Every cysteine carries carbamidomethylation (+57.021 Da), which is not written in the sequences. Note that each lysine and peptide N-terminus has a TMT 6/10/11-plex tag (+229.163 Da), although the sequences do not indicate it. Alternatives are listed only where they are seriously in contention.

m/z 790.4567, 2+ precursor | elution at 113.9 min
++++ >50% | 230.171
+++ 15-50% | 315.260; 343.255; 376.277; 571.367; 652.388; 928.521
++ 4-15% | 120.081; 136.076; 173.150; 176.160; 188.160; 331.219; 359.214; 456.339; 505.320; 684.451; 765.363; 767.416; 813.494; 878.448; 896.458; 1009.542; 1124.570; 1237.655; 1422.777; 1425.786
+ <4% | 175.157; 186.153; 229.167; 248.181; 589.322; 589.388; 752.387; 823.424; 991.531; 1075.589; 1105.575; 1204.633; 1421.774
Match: ILDLEDFEK
P(correct): 99%
Molecular formula: C67[13C]8H120N12[15N]2O22
Theoretical neutral mass: 1578.8911 Da
Mass error: +4.9 ppm
Matched intensity: 80%
From protein: Disheveled-associated activator of morphogenesis 2 (Daam2, Q80U19)
Position in protein: 634-642
Taxon: Mus musculus
Precursor neutral mass: 1578.899 Da
Order taken from the database: none
Fragment ions:
376.277	y1
505.320	y2
652.388	y3
767.416	y4
896.458	y5
1009.542	y6
1124.570	y7
1237.655	y8
343.255	b1
456.339	b2
571.367	b3
684.451	b4
813.494	b5
928.521	b6
1075.589	b7
1204.633	b8
878.448	y5-H2O
991.531	y6-H2O
315.260	a1
120.081	immonium F
230.171	intact tag

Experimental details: The sample originates from Mus musculus. Sample conditions: material: spinal cord, Triton X-100 insoluble fraction; extract: 0.5% Triton X-100 insoluble fraction. For digestion, trypsin was used. Instrument | Orbitrap Fusion Lumos.